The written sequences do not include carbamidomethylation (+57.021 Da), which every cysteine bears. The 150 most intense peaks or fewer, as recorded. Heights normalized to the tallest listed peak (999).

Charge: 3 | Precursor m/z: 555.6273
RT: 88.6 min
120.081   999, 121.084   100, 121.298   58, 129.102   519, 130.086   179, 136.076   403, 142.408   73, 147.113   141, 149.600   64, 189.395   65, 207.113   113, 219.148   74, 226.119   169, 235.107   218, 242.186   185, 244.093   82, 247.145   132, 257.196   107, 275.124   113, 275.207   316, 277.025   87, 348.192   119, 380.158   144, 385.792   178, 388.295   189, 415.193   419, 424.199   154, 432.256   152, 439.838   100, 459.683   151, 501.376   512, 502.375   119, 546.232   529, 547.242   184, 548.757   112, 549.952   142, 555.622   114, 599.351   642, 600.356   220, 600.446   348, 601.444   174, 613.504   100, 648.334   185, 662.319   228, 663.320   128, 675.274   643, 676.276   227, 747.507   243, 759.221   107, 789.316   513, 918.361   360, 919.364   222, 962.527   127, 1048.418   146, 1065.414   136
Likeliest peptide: [Formyl]-RTEMENEFVLIKK
Posterior probability: 65%
Could also be: RT[Formyl]EMENEFVLIKK - 20%
Precursor neutral mass: 1663.860 Da
Assignments (first sequence): immonium F 120.08, b_5 675.27, b_4 546.23, y_1-H2O 129.10, b_6 789.32, y_4 501.38, b_3 415.19, b_7 918.36, y_5 600.45, y_2 275.21, y_6 747.51, b_5 13C 676.28, b_7 13C 919.36, y_3 388.30, internal IK 242.19, y_1-NH3 130.09, y_5 13C 601.44, b_7++ 459.68, precursor-NH3+++ 549.95, y_1 147.11, internal FV 247.15, y_4 13C 502.38, precursor+++ 555.62, y_2-H2O 257.20, immonium F 13C 121.08, internal EN 244.09, internal FV-CO 219.15

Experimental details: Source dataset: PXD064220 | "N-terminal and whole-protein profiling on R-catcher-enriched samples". Source species: Homo sapiens. enzyme=trypsin. Instrument: Q Exactive (fragmentation by HCD).